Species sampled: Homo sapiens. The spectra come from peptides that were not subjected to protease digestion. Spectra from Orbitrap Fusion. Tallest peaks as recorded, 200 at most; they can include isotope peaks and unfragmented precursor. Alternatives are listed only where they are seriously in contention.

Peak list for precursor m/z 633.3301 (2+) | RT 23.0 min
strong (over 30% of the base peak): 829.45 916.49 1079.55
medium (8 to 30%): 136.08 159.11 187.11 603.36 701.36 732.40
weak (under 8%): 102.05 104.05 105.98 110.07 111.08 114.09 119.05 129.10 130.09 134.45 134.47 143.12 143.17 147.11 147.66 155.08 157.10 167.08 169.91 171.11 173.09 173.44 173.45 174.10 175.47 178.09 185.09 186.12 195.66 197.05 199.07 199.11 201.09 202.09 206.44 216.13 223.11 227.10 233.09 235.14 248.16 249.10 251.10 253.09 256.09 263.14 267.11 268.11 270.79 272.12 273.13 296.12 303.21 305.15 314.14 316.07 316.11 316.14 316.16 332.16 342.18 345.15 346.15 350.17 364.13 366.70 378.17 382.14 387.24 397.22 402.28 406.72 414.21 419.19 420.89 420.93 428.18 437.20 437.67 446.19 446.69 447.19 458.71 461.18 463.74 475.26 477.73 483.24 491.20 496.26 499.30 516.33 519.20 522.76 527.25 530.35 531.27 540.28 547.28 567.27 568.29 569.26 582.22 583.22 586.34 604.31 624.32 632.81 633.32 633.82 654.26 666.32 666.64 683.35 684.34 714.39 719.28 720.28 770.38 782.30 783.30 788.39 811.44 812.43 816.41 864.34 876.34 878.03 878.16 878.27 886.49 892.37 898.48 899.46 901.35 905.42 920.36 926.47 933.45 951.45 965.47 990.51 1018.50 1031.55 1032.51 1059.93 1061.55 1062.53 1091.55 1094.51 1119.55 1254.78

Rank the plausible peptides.
SVYSPESNVRK, 99%

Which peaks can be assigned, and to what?
102.05 Imm-E
129.10 y1-H2O
130.09 y1-NH3
136.08 Imm-Y
147.11 y1
157.10 SP-CO internal
159.11 a2
167.08 SP-H2O internal
185.09 SP internal
187.11 b2
199.11 PE-CO internal
223.11 YS-CO internal
227.10 PE internal
233.09 YS-H2O internal
235.14 VY-CO internal
251.10 YS internal
263.14 VY internal
296.12 SPE-H2O internal
303.21 y2
314.14 SPE internal
332.16 b3-H2O
350.17 b3
366.70 y6²⁺
402.28 y3
406.72 y7-NH3²⁺
419.19 b4-H2O
428.18 PESN internal
437.20 b4
499.30 y4-NH3
516.33 y4
527.25 PESNV internal
531.27 y9-H2O²⁺
540.28 y9²⁺
586.34 y5-NH3
603.36 y5
624.32 p-H2O²⁺
683.35 PESNVR internal
714.39 y6-H2O
732.40 y6
811.44 y7-H2O
812.43 y7-NH3
829.45 y7
898.48 y8-H2O
899.46 y8-NH3
916.49 y8
1061.55 y9-H2O
1062.53 y9-NH3
1079.55 y9
1091.55 a10
1119.55 b10

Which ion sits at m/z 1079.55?
The peak at m/z 1079.55 belongs to y9, i.e. the last 9 residues (YSPESNVRK), charge 1+.

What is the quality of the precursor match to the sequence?
m/z (calc) = 633.3279; error = +3.5 ppm.